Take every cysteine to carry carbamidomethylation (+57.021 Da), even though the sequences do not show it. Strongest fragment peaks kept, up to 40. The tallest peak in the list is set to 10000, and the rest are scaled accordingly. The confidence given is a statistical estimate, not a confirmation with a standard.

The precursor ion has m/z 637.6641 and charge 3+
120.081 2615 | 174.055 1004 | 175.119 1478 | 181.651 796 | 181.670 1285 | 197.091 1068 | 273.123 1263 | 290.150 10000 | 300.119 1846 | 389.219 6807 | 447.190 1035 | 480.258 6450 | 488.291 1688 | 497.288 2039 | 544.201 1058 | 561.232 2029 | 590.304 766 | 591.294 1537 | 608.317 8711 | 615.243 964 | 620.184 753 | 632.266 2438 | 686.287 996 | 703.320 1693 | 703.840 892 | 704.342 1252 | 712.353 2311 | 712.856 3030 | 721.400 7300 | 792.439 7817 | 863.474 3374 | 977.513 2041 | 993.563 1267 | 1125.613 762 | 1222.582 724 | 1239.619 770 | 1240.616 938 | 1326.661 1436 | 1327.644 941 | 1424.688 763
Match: VW[Trp->Kynurenin]VVPSDFNAALQGFTR
Reliability: probable, 85%
Other contenders: n/a
Chemical formula: C88H131N23O25
Precursor error: +1.0 ppm
Matched intensity: 81%
Cleavages seen: 11 of 16
Protein match: Uncharacterized protein Rv1488 (Rv1488, P9WPR9)
Position in protein: 293-309
Species: Mycobacterium tuberculosis
Stretches of unproven order: V1-W2, P5-S6, D7-F8, G14-T16
Fragment matches: 175.12: y1, 480.26: y4, 608.32: y5, 721.40: y6, 792.44: y7, 863.47: y8, 977.51: y9, 1239.62: y11, 712.35: y13(2+), 290.15: b2, 389.22: b3, 488.29: b4, 590.30: y5-18, 591.29: y5-17, 1222.58: y11-17, 703.84: y13-17(2+), 300.12: internal PSD, 447.19: internal PSDF, 561.23: internal PSDFN, 632.27: internal PSDFNA, 120.08: imm F, 704.34: y13-17(2+)+i, 712.86: y13(2+)+i, 1240.62: y11+i

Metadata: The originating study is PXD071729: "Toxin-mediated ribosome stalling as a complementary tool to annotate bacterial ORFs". Taxonomy: Mycobacterium tuberculosis H37Rv. The digestion used trypsin. Instrument used: Orbitrap Eclipse.